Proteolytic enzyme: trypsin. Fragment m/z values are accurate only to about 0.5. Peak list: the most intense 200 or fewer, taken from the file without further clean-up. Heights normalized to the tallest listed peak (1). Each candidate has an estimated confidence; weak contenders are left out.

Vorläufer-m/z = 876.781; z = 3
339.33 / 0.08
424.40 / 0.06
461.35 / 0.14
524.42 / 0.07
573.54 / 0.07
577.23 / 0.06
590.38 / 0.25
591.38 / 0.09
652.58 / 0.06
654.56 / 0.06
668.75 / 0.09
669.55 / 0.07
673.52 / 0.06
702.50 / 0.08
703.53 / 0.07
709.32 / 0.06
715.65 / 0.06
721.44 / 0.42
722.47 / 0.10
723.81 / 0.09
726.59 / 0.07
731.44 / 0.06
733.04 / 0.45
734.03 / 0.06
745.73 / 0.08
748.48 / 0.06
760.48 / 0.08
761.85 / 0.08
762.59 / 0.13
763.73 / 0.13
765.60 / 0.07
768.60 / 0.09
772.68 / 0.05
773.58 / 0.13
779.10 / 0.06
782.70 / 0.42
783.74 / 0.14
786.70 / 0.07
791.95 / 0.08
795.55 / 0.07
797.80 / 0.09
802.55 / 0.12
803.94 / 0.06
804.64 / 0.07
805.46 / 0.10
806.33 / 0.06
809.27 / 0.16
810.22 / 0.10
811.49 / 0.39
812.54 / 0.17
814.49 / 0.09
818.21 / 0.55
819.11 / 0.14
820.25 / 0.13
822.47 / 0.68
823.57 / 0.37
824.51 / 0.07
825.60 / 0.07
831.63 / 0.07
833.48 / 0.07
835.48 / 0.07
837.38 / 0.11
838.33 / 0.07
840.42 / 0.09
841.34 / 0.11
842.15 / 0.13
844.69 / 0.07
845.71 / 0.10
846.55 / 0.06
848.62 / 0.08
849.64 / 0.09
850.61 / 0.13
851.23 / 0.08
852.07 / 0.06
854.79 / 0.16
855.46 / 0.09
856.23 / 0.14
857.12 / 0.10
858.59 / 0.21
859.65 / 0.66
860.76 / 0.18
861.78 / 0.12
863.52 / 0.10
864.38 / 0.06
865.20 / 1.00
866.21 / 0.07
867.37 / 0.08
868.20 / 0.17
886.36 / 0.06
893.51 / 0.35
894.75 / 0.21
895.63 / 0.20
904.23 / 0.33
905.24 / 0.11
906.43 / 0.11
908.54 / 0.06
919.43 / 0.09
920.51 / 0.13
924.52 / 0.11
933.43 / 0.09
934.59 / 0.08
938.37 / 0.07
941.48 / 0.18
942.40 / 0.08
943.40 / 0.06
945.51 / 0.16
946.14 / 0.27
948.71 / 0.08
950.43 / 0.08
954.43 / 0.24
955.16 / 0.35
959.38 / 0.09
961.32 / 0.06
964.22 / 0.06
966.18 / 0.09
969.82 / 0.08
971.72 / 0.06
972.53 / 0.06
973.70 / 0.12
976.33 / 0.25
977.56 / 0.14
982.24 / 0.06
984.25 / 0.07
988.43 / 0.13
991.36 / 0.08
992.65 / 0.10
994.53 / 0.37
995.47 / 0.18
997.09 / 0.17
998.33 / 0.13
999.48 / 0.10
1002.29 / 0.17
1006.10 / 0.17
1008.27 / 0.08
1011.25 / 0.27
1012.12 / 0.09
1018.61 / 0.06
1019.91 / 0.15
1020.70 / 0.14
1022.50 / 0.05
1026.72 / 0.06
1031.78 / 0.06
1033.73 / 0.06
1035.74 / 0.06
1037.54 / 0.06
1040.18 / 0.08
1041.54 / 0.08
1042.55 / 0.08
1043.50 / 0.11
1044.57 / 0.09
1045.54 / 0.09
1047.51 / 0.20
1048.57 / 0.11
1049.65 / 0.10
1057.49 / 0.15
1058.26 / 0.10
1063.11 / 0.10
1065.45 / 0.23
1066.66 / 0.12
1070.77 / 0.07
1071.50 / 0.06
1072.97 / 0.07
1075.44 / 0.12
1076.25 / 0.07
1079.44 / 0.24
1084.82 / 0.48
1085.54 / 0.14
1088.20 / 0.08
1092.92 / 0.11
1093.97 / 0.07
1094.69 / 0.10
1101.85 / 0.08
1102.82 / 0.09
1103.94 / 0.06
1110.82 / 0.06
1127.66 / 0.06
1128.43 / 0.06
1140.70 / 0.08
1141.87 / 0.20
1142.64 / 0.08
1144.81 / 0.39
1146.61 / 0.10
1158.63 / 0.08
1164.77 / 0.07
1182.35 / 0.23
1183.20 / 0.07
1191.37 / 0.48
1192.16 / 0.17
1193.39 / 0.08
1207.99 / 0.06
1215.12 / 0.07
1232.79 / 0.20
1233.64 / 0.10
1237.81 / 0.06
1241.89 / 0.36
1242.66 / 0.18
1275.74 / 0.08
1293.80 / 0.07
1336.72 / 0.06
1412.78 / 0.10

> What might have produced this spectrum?
FFEPLKTPEFVEVATATMENVTK
Certainty: high

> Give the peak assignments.
y4 461.35 | y5 +E 590.38 | y6 +M 721.44 | y7 +T 822.47 | y8 +A 893.51 | y9 +T 994.53 | b7 863.52 | b12^2 733.04 | b13^2 +V 782.70 | b14^2 +A 818.21 | b16^2 +TA 904.23 | b19^2 +TME 1084.82 | b20^2 +N 1141.87 | b21^2 +V 1191.37 | b22^2 +T 1241.89 | y7-NH3 805.46 | b15-H2O^2 859.65 | y5 isotope 591.38 | y6 isotope 722.47 | y7-NH3 isotope 806.33 | y7 isotope 823.57 | b7 isotope 864.38 | y9 isotope 995.47

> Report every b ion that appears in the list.
b7, b12, b13, b14, b16, b19, b20, b21 and b22.

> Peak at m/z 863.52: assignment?
The ion at m/z 863.52 is b7, corresponding to the first 7 residues (FFEPLKT), charge 1+.

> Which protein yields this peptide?
Vacuolar protein sorting-associated protein 13A (A0A8W8JIM8), residues 1286 to 1308; it is shared, with other genes numbering 4.

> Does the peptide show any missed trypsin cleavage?
1 (after K6).